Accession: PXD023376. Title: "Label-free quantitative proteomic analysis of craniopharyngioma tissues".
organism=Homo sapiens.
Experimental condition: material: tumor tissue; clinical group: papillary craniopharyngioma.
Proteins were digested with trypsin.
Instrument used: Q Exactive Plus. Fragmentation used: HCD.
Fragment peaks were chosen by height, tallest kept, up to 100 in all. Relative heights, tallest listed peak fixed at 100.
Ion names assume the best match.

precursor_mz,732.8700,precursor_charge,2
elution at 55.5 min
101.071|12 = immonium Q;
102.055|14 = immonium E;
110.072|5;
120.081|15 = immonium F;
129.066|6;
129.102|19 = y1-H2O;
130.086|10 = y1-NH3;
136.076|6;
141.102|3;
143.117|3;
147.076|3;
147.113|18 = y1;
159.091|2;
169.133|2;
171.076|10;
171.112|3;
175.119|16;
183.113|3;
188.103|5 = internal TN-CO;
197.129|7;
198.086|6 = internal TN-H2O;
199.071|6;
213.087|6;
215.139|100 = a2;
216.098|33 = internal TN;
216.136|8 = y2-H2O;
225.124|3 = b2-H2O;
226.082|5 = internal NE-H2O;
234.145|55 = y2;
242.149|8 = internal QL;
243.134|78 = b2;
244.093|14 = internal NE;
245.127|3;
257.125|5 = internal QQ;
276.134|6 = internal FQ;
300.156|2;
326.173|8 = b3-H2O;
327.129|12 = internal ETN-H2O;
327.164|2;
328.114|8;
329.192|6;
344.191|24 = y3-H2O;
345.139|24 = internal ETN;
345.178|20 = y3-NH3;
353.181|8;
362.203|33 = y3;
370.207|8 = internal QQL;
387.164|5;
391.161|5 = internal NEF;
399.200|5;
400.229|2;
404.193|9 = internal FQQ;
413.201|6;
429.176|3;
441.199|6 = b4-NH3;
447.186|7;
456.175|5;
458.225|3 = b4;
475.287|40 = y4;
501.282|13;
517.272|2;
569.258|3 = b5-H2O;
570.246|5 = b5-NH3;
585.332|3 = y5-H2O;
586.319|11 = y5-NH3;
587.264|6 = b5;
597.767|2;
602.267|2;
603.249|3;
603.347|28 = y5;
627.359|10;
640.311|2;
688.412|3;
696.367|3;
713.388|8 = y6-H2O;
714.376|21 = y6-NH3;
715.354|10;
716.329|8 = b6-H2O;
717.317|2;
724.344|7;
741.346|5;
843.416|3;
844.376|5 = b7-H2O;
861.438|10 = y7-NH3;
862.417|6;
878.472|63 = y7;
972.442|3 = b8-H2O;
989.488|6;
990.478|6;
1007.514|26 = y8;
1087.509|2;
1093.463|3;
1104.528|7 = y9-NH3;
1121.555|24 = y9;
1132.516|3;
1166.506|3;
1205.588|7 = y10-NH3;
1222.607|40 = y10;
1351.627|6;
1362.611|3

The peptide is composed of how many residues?
12 amino acid residues.

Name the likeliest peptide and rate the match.
LETNEFQQLQSK (confident, 99%)

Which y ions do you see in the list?
y1, y2, y3, y4, y5, y7, y8, y9 and y10.

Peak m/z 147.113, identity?
You are looking at y1 at m/z 147.113, which corresponds to the last residue (K), charge 1+.